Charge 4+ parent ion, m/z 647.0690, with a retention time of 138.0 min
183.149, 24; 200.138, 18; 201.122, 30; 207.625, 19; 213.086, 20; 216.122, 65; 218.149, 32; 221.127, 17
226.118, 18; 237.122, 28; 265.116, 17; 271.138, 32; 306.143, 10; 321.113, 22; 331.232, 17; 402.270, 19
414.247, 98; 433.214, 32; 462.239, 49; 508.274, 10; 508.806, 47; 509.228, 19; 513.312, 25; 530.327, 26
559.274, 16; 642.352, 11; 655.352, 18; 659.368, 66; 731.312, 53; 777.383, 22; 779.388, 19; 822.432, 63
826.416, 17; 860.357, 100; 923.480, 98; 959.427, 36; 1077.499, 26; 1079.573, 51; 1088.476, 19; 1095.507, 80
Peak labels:
* 218.149 = y2
* 331.232 = y3
* 402.270 = y4
* 530.327 = y5
* 659.368 = y6
* 822.432 = y7
* 923.480 = y8
* 462.239 = y8^2
* 1079.573 = y10
* 559.274 = b5
* 731.312 = b7
* 860.357 = b8
* 959.427 = b9
* 1088.476 = b10
* 200.138 = y2-H2O
* 201.122 = y2-NH3
* 642.352 = y6-NH3
* 271.138 = b5-H2O^2
* 237.122 = internal TY-CO
* 265.116 = internal TY
* 306.143 = internal TFG
Interpretation: KTEEAGDEVETFGLGVTYEQALAK
Confidence: 99%
PTMs: none
Calculated mass: 2584.2544 Da
Precursor error: -2.9 ppm
Share of listed intensity explained: 57%
Cleavages seen: 13 of 23
Order taken from the database: K1-A5, G6-D7, T11-L14, G15-V16, A23-K24

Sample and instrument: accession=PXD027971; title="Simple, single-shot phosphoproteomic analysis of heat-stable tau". Organisms in this study: Macaca mulatta and Rattus norvegicus. The sample: material: dorsolateral prefrontal cortex; time: 25.3 years of age; age group: aged; extract: heat-stable fraction, total lysate (unenriched). The proteins underwent trypsin digestion. The peptides were measured on Q Exactive.